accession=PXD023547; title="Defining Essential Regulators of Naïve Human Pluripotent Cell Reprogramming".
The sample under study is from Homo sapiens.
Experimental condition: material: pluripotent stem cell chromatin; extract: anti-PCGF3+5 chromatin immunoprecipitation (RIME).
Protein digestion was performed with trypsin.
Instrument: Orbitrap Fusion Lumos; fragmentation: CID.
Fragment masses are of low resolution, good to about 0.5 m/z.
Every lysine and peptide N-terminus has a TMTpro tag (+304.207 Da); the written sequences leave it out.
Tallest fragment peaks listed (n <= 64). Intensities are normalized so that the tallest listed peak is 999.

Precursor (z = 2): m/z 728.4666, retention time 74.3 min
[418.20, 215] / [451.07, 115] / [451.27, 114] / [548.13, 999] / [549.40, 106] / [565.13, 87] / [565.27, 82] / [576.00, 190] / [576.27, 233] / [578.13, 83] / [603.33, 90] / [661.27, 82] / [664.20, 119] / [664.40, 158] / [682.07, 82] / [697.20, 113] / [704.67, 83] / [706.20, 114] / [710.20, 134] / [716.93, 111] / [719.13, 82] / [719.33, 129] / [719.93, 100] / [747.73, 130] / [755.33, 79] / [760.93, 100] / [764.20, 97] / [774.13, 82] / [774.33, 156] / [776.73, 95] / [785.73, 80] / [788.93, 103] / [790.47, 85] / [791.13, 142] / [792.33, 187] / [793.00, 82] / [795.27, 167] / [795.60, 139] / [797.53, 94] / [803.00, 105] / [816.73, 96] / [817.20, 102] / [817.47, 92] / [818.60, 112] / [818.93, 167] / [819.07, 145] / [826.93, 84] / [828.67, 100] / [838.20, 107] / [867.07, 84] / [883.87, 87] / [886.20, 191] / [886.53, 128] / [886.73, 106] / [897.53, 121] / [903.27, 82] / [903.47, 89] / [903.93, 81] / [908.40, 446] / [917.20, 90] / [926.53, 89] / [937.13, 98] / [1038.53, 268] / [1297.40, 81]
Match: IFVMIPK [very high]
Mods: only the fixed ones; Chemical formula: C58[13C]14H120N10[15N]4O14S; Calculated mass: 1454.9180 Da; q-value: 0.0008; Organism: Homo sapiens; Precursor neutral mass: 1454.919 Da; Order not fixed by the main ion series: none
Annotated peaks: 418.20 (b1); 451.07 (y1); 548.13 (y2); 565.13 (b2); 661.27 (y3); 664.40 (b3); 719.33 (parent-H2O++); 792.33 (y4); 795.27 (b4); 908.40 (b5); 1038.53 (y6)